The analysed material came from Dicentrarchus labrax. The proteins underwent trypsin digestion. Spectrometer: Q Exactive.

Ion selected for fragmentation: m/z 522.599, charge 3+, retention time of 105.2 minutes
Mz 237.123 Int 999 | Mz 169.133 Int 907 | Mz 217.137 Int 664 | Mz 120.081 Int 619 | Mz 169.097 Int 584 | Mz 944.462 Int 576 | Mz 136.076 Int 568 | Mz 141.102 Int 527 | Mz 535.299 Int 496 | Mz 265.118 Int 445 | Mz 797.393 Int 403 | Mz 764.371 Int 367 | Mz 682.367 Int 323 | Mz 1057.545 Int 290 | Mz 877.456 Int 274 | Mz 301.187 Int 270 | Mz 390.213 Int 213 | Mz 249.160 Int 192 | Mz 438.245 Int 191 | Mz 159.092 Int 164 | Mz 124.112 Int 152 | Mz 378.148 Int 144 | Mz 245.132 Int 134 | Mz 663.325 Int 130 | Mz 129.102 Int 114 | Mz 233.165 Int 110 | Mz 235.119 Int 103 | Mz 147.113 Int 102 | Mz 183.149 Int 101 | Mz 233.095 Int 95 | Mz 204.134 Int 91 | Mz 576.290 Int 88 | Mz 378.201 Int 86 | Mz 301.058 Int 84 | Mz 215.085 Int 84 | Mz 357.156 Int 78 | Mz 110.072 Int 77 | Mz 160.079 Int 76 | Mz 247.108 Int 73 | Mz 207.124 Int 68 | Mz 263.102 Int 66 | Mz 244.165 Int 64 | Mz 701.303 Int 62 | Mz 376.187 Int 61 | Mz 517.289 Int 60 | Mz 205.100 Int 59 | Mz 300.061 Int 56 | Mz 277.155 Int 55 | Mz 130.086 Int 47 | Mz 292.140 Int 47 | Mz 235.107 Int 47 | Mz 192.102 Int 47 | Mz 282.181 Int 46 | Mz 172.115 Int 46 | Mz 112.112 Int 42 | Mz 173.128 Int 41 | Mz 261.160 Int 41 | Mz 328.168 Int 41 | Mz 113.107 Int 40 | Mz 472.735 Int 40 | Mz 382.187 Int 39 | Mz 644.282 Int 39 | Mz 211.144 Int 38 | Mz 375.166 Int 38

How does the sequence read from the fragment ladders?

The precursor ion (m/z 522.599, charge 3+) has a neutral mass of 1564.775 Da.

y ions: C-terminus first, starting mass water plus a proton (19.018):
y1 147.113: +128.095 = K
y2 244.165: +97.052 = P
y3 301.187: +57.022 = G
y4 438.245: +137.058 = H
y5 535.299: +97.054 = P
y6 682.367: +147.068 = F
y7 797.393: +115.026 = D
y8 944.462: +147.069 = F
y9 1057.545: +113.083 = L/I
Spacing between the final y ion and MH+: 508.24 = a gap of unknown composition

Combined: {508.24}LFDFPHGPK. These steps give only the mass of each gap. Read L as L or I.

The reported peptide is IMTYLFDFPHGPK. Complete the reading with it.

508.24 = IMTY (calculated 508.236)
Calculated mass 1564.775 Da; observed 1564.775 Da.

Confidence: 0.99
What each peak is: 147.11 -> y_1 | 244.17 -> y_2 | 301.19 -> y_3 | 438.25 -> y_4 | 535.30 -> y_5 | 682.37 -> y_6 | 797.39 -> y_7 | 944.46 -> y_8 | 472.74 -> y_8++ | 1057.55 -> y_9 | 245.13 -> b_2 | 129.10 -> y_1-H2O | 130.09 -> y_1-NH3 | 328.17 -> b_3-H2O | 217.14 -> a_2 | 205.10 -> internal-MT-CO | 207.12 -> internal-PH-CO | 215.09 -> internal-MT-H2O | 233.10 -> internal-MT | 233.17 -> internal-LF-CO | 235.11 -> internal-FD-CO | 235.12 -> internal-PH | 237.12 -> internal-TY-CO | 247.11 -> internal-TY-H2O | 249.16 -> internal-YL-CO | 261.16 -> internal-LF | 263.10 -> internal-FD | 265.12 -> internal-TY | 277.16 -> internal-YL | 292.14 -> internal-PHG | 376.19 -> internal-LFD | 378.20 -> internal-TYL | 382.19 -> internal-FPH | 110.07 -> imm H | 120.08 -> imm F | 136.08 -> imm Y